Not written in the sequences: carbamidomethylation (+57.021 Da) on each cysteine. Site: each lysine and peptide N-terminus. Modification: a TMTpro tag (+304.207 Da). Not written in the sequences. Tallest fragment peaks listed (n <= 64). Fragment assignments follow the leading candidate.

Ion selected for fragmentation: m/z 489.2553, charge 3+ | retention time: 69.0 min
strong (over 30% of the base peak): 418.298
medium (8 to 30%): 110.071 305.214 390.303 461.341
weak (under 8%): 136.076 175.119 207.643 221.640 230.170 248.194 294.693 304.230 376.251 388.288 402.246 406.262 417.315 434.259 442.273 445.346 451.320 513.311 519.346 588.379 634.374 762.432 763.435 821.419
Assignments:
ion	m/z
imm. H	110.071
imm. Y	136.076
y1	175.119
b1²⁺	221.640
cleaved tag	305.214
y3	402.246
b1	442.273
b2	513.311
Best hit: HAYSWDINR [90%]
Mods: only the fixed ones | Theoretical neutral mass: 1464.7435 Da | Precursor mass error: +0.4 ppm | Share of listed intensity explained: 17% | Backbone bonds with an ion: 4 of 8 | Source protein: Nuclear pore complex protein Nup133 (NUP133, Q8WUM0) | Position in protein: 306-314 | Observed mass: 1464.744 Da | Order not shown by the fragments: Y3-D6, I7-N8

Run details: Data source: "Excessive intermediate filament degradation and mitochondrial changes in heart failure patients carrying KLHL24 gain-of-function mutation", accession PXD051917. The sample was sourced from Homo sapiens. Digestion protease: trypsin. The peptide ions were fragmented by HCD; the mass spectrometer was Orbitrap Exploris 480.